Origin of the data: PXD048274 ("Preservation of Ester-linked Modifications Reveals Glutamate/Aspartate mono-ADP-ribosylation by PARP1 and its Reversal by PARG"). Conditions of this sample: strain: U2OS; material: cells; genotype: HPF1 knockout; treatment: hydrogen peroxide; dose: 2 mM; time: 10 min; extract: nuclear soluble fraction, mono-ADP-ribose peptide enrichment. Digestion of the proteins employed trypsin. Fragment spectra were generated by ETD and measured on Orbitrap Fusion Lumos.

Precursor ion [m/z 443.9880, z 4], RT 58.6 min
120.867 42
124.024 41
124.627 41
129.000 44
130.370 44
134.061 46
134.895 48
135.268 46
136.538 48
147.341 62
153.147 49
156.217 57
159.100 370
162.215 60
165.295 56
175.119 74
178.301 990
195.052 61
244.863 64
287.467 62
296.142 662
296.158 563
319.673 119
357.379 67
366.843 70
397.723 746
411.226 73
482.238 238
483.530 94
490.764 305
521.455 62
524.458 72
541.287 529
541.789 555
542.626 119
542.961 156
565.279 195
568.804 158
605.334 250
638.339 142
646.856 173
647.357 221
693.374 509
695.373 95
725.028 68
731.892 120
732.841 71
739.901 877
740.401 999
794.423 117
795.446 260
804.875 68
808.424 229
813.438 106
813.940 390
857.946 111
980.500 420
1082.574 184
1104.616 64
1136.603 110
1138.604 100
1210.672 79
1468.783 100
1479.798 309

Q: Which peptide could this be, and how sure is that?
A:
* MFAPTKTWRRWHR | 99%

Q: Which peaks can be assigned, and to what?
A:
175.12	y1
159.10	z1
296.16	z2
482.24	z3
638.34	z4
319.67	z4++
397.72	z5++
541.29	z7++
605.33	z8++
813.44	z12++
542.63	z12+++
296.14	c2
565.28	c5
693.37	c6
794.42	c7
980.50	c8
1136.60	c9
568.80	c9++
646.86	c10++
739.90	c11++
808.42	c12++
795.45	z5+H
1082.57	z7+H
1210.67	z8+H
1479.80	z11+H
541.79	z7++ M+1
542.96	z12+++ M+1
647.36	c10++ M+1
740.40	c11++ M+1